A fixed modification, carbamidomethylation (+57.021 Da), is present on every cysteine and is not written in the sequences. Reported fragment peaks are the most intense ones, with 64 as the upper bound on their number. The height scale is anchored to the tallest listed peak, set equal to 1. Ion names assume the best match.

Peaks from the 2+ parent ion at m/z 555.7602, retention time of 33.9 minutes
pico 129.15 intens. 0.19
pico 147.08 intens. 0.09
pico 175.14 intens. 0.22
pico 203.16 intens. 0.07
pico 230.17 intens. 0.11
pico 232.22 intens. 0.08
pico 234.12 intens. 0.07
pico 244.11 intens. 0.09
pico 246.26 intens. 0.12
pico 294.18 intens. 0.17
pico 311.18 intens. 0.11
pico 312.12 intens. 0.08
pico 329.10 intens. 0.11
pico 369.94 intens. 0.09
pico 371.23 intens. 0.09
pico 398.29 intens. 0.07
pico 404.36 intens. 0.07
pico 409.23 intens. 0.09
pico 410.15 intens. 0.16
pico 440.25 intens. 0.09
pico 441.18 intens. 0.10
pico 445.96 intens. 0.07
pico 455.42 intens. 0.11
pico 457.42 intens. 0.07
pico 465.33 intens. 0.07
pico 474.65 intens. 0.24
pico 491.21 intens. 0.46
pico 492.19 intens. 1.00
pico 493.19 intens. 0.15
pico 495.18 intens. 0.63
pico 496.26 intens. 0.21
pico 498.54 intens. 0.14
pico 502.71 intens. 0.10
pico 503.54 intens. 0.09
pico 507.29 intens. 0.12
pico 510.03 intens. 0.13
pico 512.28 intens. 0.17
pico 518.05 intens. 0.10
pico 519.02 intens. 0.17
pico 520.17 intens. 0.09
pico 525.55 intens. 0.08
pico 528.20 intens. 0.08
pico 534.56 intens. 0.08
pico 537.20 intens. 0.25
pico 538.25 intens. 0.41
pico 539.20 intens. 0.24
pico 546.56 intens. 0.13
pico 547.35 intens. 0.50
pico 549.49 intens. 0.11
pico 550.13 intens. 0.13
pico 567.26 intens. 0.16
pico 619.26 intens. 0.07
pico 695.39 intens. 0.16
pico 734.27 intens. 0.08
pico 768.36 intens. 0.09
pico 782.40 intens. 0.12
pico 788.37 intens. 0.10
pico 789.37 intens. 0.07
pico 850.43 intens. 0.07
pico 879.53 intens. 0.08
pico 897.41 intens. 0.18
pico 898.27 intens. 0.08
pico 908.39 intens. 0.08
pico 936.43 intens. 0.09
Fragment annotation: y1 (175.14) | y4^2+ (246.26) | b3-H2O (311.18) | b3 (329.10) | y4 (491.21) | b4 (492.19) | b4 isotope (493.19) | y5 (619.26) | b6 (734.27) | y6 (782.40) | b7-NH3 (788.37) | y7 (897.41) | y7 isotope (898.27) | a8 (908.39) | b8 (936.43)
First choice: GRDYQNAMR
Est. probability: 99%
Also possible: none found
Elemental formula: C44H71N17O15S
Calculated mass: 1109.5036 Da
Error: +2.0 ppm
Share of listed intensity explained: 30%
Bond coverage: 6 of 8
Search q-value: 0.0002
From protein: DNA (cytosine-5)-methyltransferase 3-like (Dnmt3l, Q9CWR8)
Species: Mus musculus
Order not fixed by the main ion series: G1-R2, A7-M8

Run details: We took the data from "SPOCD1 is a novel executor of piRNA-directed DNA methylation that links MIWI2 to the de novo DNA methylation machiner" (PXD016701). Origin (species): Mus musculus. Sample conditions: material: foetal testis; time: embryonic day 16.5; genotype: wild type; treatment: benzonase; extract: anti-HA immunoprecipitation. Cleavage enzyme: trypsin. Setup: Orbitrap Fusion Lumos, HCD. Fragments were measured at unit resolution, so match them within 0.5 m/z.